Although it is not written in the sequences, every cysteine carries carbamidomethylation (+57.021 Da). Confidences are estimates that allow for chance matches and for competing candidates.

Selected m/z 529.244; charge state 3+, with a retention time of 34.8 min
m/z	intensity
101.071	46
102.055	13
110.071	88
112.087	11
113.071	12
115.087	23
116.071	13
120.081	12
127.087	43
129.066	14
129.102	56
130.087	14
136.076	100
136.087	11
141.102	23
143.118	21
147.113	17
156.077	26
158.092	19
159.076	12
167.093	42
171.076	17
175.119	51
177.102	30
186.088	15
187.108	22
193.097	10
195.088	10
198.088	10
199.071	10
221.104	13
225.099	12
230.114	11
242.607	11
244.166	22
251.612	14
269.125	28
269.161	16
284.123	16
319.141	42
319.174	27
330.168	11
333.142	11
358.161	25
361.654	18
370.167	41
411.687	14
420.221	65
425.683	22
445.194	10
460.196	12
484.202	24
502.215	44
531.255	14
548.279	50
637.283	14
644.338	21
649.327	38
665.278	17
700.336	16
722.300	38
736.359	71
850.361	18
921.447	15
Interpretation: [Delta:H(2)C(2)]-HGHSGYGQSTQTGSR, 90%
Modified residues: an acetaldehyde adduct on the N-terminus
Cleavages seen: 12 of 14
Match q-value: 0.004
Protein: Filaggrin-2 (FLG2, Q5D862)
Explained peaks:
ion	m/z
y1 +R	175.119
y3 +GS	319.174
y4 +T	420.221
y5 +Q	548.279
y6 +T	649.327
y7 +S	736.359
y9 +GQ	921.447
b2 +[Delta:H(2)C(2)]-HG	221.104
b3 +H	358.161
b4 +S	445.194
b5 +G	502.215
b5²⁺	251.612
b6 +Y	665.278
b6²⁺	333.142
b7 +G	722.300
b7²⁺	361.654
b8 +Q	850.361
b8²⁺	425.683
y1-NH3	158.092
y5-NH3	531.255
b5-H2O	484.202
b5-H2O²⁺	242.607
b9-H2O²⁺	460.196
a1	136.087
a3	330.168
a6	637.283
internal TG	159.076
internal GH-CO	167.093
internal GQ	186.088
internal GH	195.088
internal HS	225.099
internal TQ	230.114
immonium Q	101.071
immonium H	110.071
immonium R-NH3	112.087
immonium Y	136.076

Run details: This sample is of Homo sapiens origin. Tape-stripped stratum corneum; RapiGest extraction with sonication and heating, TCEP reduction, iodoacetamide alkylation, trypsin digestion, Oasis HLB desalting; label-free LC-MS/MS on Q Exactive. Experimental condition: material: skin stratum corneum (tape strip); clinical group: actinic keratosis lesion. Protease for the digest: trypsin. Fragmentation by HCD; spectra measured on Q Exactive.